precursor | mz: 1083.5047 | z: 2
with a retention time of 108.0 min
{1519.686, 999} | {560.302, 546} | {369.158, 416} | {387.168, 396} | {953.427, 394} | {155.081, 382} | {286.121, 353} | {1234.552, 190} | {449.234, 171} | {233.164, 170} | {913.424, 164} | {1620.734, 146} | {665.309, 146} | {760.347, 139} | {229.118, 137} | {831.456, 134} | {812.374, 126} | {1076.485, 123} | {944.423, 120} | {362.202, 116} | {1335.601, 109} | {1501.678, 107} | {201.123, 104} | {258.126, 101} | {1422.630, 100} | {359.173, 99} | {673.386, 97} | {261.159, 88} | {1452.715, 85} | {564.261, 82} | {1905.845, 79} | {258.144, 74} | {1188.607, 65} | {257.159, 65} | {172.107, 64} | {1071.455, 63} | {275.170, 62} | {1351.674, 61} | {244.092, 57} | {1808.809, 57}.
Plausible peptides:
1. IFPGMTPSTGTYTFTDSSQK (prob. 0.99)
Calculated monoisotopic mass: 2164.9987 Da
Mass error: -1.8 ppm
Explained intensity: 69%
Bonds covered: 15 of 19
From protein: Ubiquitin-conjugating enzyme E2 variant 3-like (uevld, A0A671XVE8)
Residues: 31-50
Protein's organism: Sparus aurata
Measured neutral mass: 2164.995 Da
Residues the ladder does not order: I1-F2, G4-M5, G10-T11, Q19-K20
Peaks accounted for:
155.08,int(PG)
233.16,a2
257.16,y2-H2O
258.14,y2-NH3
261.16,b2
275.17,y2
286.12,int(PGM)
362.20,y3
387.17,int(PGMT)
449.23,y4
564.26,y5
665.31,y6
760.35,y14++
812.37,y7
913.42,y8
944.42,y18-H2O++
953.43,y18++
1076.49,y9
1234.55,y11
1335.60,y12
1422.63,y13
1519.69,y14
1620.73,y15
1808.81,y17
1905.85,y18

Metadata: Taxon: Sparus aurata. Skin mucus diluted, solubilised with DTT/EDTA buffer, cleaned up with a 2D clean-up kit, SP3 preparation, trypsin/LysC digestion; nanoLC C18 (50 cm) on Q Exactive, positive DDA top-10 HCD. Conditions of this sample: material: skin mucus; treatment: hypoxia. Enzyme: trypsin. The mass spectrometer used for acquisition was Q Exactive.